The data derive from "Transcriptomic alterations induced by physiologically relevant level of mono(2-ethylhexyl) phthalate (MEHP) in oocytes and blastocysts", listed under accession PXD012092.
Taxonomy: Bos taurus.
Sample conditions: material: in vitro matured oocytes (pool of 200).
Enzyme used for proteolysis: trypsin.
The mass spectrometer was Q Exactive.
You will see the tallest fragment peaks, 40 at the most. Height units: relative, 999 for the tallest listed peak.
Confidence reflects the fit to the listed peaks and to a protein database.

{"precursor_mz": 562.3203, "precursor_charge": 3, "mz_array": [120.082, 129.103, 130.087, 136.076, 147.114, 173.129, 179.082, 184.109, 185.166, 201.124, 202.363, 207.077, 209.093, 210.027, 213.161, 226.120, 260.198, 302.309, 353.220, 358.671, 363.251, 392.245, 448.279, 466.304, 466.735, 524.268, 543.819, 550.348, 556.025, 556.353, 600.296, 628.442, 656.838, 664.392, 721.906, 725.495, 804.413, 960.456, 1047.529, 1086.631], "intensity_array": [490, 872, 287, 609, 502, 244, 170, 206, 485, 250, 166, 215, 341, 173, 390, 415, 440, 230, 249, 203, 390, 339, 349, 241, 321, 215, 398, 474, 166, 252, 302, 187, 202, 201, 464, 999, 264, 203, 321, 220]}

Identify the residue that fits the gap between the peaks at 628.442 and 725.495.
The spacing of 97.053 matches proline (P), whose residue mass is 97.053.

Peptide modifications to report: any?
The answer is no.

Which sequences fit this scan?
  NKDSRDPFPAAIILK, probability 99%

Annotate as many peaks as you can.
imm F at 120.08, y1-H2O at 129.10, y1-NH3 at 130.09, y1 at 147.11, b2-NH3 at 226.12, y2 at 260.20, PAAI internal at 353.22, b6 2+ at 358.67, y7 2+ at 363.25, PAAII internal at 466.30, b11 2+ at 600.30, y6 at 628.44, b12 2+ at 656.84, y12 2+ at 664.39, y13 2+ at 721.91, y7 at 725.50, b8 at 960.46